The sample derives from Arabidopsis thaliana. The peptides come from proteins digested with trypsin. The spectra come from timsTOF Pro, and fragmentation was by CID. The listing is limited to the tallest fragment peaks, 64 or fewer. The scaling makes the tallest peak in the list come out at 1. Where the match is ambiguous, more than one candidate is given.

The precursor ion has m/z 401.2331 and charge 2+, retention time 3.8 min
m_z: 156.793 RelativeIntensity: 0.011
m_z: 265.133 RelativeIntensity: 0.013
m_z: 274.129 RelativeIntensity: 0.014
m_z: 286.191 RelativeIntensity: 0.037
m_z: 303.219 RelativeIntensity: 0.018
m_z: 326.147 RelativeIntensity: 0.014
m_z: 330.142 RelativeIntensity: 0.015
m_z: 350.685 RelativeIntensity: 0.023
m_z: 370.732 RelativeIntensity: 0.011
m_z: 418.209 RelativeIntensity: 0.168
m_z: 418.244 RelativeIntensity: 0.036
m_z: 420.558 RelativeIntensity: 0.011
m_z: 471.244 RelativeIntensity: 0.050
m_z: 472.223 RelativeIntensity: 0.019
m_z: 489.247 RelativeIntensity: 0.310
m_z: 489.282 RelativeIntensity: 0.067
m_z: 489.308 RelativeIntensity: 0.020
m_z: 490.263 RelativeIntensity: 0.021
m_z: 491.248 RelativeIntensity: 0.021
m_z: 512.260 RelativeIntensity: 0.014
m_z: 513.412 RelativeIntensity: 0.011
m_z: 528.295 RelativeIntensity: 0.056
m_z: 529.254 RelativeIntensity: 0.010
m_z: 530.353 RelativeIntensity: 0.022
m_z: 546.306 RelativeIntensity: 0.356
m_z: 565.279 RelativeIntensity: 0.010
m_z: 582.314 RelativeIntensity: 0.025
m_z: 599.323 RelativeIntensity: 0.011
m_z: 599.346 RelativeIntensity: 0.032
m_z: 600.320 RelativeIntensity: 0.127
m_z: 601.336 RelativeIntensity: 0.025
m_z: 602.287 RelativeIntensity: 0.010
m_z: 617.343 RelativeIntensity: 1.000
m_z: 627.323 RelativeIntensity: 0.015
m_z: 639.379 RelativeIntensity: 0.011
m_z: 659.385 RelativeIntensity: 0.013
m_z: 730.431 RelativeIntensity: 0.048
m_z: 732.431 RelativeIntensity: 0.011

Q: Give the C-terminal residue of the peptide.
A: Lysine, symbol K.

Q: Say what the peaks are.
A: [(286.191, "y2-NH3"), (303.219, "y2"), (418.244, "y3"), (489.282, "y4"), (528.295, "y5-H2O"), (546.306, "y5"), (599.323, "y6-H2O"), (600.320, "y6-NH3"), (617.343, "y6"), (730.431, "y7")]

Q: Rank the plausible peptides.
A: AIAGADRK
Confidence: 99%

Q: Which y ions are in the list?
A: y2, y3, y4, y5, y6 and y7.

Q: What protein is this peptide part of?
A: (thale cress) hypothetical protein (AT9943_LOCUS3095, A0A7G2DYR0), residues 194 to 201; the same sequence is also encoded elsewhere (other genes: 1).